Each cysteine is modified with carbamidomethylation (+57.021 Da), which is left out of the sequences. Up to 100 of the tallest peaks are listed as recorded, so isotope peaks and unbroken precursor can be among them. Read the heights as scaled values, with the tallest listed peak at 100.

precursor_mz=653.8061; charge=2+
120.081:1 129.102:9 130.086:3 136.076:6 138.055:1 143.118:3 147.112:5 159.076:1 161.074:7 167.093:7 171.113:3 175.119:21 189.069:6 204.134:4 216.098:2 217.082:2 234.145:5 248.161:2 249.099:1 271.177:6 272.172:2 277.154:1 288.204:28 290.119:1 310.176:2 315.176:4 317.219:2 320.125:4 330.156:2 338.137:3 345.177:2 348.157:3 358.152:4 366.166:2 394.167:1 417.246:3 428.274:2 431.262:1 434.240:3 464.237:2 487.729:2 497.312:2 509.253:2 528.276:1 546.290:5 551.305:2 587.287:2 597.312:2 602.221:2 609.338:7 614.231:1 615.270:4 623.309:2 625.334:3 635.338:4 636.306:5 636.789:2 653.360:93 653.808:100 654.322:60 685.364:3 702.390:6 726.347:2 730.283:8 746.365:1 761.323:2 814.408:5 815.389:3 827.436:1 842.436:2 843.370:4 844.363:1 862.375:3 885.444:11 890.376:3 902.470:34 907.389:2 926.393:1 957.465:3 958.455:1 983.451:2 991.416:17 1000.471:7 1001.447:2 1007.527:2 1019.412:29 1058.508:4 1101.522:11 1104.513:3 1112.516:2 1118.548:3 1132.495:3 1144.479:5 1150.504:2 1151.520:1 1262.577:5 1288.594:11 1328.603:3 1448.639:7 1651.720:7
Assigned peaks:
175.119  y1 +R
288.204  y2 +I
417.246  y3 +E
546.290  y4 +E
702.390  y5 +R
902.470  y7 +AE
509.253  y8²⁺ +D
1118.548  y9 +T
189.069  b2 +GM
290.119  b3 +T
761.323  b7
890.376  b8 +E
1019.412  b9 +E
1132.495  b10 +I
271.177  y2-NH3
528.276  y4-H2O
685.364  y5-NH3
814.408  y6-NH3
885.444  y7-NH3
1000.471  y8-NH3
1101.522  y9-NH3
161.074  a2
862.375  a8
991.416  a9
653.808  precursor²⁺
217.082  int. TD
Ranking: {"GMTDAEREEIR": 0.99}
Mods: none
Elemental formula: C51H87N17O21S
Calculated monoisotopic mass: 1305.5983 Da
Error: -0.5 ppm
Precursor neutral mass: 1305.598 Da
Stretches of unproven order: G1-M2, A5-E6

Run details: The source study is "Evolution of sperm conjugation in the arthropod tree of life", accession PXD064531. Conditions of this sample: organism: Cuerna striata; material: spermatostyles (pooled from several males); extract: SDS-PAGE gel slice, in-gel tryptic digest; fraction: gel slice 3. enzyme=trypsin. The experiment used Orbitrap Fusion Lumos as its mass spectrometer.